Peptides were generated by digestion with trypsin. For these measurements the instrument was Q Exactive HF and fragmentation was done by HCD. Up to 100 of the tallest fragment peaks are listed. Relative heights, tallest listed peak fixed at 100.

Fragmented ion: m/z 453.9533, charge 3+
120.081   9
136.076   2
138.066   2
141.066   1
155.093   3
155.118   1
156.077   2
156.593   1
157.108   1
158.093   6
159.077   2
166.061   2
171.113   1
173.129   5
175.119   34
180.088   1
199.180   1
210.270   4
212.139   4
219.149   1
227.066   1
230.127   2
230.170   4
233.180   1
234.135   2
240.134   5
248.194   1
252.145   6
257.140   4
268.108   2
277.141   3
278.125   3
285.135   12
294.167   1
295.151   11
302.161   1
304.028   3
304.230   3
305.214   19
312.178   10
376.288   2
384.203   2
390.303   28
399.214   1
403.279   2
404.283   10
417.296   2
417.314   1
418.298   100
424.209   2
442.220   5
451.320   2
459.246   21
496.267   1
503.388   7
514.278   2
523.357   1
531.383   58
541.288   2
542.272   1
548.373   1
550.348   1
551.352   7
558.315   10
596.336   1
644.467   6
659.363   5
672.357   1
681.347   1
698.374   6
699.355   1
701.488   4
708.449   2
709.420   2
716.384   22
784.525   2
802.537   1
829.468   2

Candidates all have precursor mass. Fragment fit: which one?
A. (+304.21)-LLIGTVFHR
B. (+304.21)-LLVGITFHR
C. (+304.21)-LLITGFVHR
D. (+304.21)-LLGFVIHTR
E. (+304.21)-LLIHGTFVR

A: (+304.21)-LLIGTVFHR.

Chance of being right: 99%
Assigned peaks: 120.08 -> imm. F, 141.07 -> int GT-H2O, 156.59 -> y2++, 157.11 -> y1-H2O, 158.09 -> y1-NH3, 159.08 -> int GT, 171.11 -> int IG, 175.12 -> y1, 230.13 -> y3++, 257.14 -> int FH-CO, 285.14 -> int FH, 294.17 -> y2-H2O, 295.15 -> y2-NH3, 305.21 -> tag ion, 312.18 -> y2, 384.20 -> int VFH, 390.30 -> a1, 418.30 -> b1, 442.22 -> y3-NH3, 459.25 -> y3, 503.39 -> a2, 531.38 -> b2, 541.29 -> y4-NH3, 558.32 -> y4, 644.47 -> b3, 659.36 -> y5, 698.37 -> y6-H2O, 699.36 -> y6-NH3, 701.49 -> b4, 716.38 -> y6, 784.53 -> b5-H2O, 802.54 -> b5, 829.47 -> y7